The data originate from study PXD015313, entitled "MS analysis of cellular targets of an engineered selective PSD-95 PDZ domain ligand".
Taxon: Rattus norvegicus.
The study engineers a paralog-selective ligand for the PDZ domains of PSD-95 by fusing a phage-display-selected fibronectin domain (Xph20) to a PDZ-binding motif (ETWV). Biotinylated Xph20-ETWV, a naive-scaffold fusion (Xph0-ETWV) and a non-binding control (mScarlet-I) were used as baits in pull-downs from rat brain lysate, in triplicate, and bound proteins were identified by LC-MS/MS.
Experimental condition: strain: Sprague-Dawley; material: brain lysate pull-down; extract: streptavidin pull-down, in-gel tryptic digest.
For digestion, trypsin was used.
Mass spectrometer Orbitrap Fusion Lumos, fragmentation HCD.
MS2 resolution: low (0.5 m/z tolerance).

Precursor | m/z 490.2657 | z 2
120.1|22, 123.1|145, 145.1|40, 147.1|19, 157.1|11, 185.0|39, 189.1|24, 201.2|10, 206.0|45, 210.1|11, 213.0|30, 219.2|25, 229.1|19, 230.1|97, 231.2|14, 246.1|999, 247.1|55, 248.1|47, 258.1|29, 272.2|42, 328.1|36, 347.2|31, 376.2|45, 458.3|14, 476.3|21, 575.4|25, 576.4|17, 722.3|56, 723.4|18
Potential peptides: no reliable match
Neutral mass: 978.517 Da